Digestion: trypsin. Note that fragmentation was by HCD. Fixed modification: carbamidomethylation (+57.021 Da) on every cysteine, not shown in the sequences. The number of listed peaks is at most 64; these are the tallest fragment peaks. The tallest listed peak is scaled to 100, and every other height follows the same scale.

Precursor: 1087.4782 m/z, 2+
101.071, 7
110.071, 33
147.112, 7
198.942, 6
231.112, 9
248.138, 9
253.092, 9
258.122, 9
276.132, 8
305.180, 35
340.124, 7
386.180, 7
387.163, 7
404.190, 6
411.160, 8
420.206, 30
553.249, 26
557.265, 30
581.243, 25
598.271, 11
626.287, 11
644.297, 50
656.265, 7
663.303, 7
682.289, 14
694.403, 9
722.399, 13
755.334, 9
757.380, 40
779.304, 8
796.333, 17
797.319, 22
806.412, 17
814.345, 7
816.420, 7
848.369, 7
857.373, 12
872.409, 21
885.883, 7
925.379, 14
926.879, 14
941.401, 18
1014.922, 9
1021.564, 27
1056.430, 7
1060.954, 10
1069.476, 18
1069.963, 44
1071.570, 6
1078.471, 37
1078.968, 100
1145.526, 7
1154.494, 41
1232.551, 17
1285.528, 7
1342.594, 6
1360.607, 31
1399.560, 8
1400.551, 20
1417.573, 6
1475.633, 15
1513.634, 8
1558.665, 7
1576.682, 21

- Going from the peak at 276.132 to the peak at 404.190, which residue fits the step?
  A gap of 128.058 fits glutamine (Q), residue mass 128.059.

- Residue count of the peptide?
  20 residues.

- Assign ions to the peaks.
  y1 (147.112), y3 (305.180), y4 (420.206), y5 (557.265), y6 (644.297), y7 (757.380), y8 (872.409), y10 (1145.526), y11 (1232.551), y13 (1360.607), y14 (1475.633), y15 (1576.682), y16(2+) (857.373), y17(2+) (885.883), b2 (276.132), b3 (404.190), b5 (598.271), b7 (814.345), b13 (1417.573), y6-H2O (626.287), y13-H2O (1342.594), y15-H2O (1558.665), y16-H2O(2+) (848.369), y18-NH3(2+) (941.401), b2-H2O (258.122), b3-H2O (386.180), b3-NH3 (387.163), b5-NH3 (581.243), b6-NH3 (682.289), b7-H2O (796.333), b7-NH3 (797.319), b9-NH3 (925.379), b12-NH3 (1285.528), b13-H2O (1399.560), b13-NH3 (1400.551), b14-NH3 (1513.634), b17-NH3(2+) (926.879), a1 (101.071), a2 (248.138), precursor-H2O(2+) (1078.471), precursor-NH3(2+) (1078.968), int(HD) (253.092), int(SHD) (340.124), int(GHTD) (411.160), immonium H (110.071)

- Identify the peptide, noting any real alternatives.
  QFQGHTDGASCIDISHDGTK
Confidence: 0.99
Could also be: none

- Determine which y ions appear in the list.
  y1, y3, y4, y5, y6, y7, y8, y10, y11, y13, y14, y15, y16 and y17.

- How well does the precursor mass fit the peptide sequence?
  The m/z calculates to 1087.4820, so the error is -3.5 ppm.

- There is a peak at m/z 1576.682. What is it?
  m/z 1576.682 is y15: the last 15 residues (TDGASCIDISHDGTK), charge 1+.